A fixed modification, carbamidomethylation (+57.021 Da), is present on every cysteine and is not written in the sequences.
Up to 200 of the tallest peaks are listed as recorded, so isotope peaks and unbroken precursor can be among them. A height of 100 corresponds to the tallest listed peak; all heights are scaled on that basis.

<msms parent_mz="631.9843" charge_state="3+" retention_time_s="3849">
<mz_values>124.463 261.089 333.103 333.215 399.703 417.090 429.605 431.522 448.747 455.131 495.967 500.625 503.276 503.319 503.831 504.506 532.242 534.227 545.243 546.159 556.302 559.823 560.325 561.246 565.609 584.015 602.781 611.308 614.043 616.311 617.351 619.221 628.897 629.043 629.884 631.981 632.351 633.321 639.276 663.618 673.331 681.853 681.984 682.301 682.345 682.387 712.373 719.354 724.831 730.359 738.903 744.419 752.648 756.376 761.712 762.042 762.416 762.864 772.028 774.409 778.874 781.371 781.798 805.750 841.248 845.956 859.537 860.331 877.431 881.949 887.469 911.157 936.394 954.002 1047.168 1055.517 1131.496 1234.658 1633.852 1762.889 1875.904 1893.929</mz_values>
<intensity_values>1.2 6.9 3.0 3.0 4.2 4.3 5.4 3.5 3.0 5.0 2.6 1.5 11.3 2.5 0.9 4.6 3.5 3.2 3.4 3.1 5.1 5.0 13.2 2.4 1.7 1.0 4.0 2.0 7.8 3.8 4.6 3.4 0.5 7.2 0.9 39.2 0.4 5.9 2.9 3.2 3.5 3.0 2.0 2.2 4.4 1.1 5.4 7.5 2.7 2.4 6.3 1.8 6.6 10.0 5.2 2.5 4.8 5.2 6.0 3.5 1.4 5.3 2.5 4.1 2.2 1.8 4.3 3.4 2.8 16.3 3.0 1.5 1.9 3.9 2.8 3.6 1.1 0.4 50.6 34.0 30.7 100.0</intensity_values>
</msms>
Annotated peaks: y3 = 333.215 | y5 = 503.319 | y8 = 762.416 | y9 = 877.431 | y10(2+) = 503.276 | y11(2+) = 559.823 | y13(2+) = 681.853 | y16 = 1633.852 | y17 = 1762.889 | y17(2+) = 881.949 | b2 = 261.089 | b5 = 532.242 | b14(2+) = 724.831 | b15(2+) = 781.371 | y8-H2O = 744.419 | y13-NH3(2+) = 673.331 | precursor(3+) = 631.981 | precursor = 1893.929
Leading candidate: MESALEDLKDAGMGLVSK, probability 0.99
PTMs: none
Elemental formula: C79H136N20O29S2
Theoretical neutral mass: 1892.9224 Da
Explained intensity: 53%
Bonds covered: 10 of 17
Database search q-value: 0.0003
Organism: Chlamydomonas reinhardtii
Residues whose order the peaks leave open: S3-L5, E6-D7, A11-M13, V16-K18

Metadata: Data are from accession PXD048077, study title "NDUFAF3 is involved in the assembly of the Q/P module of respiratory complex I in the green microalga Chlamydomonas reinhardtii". Sample: Chlamydomonas reinhardtii. Recorded for this sample: material: purified mitochondria; extract: immunoprecipitation eluate. Enzyme: trypsin. Analysis was carried out on Q Exactive.